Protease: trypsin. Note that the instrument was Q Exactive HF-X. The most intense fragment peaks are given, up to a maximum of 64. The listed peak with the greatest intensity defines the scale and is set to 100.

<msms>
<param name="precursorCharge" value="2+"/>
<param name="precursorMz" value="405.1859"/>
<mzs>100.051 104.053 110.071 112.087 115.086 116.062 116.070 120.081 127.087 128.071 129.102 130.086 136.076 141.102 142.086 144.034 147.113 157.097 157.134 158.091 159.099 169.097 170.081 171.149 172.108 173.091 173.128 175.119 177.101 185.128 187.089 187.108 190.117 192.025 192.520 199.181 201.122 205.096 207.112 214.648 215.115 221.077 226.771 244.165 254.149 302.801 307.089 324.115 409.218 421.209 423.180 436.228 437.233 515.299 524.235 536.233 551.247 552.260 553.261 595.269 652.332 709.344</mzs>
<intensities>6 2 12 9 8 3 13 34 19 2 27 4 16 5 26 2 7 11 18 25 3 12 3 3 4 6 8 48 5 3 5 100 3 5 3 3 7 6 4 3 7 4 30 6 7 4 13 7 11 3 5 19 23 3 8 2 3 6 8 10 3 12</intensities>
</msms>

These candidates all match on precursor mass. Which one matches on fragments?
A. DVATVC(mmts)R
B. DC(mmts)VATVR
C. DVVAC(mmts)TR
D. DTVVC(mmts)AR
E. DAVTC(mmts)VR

DVATVC(mmts)R, choice A.

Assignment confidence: highly likely
Interpreted peaks: 187.11 -> a2, 175.12 -> y1, 158.09 -> y1-NH3, 307.09 -> y2-NH3, 595.27 -> y5, 112.09 -> imm R-NH3, 524.24 -> y4, 324.12 -> y2, 423.18 -> y3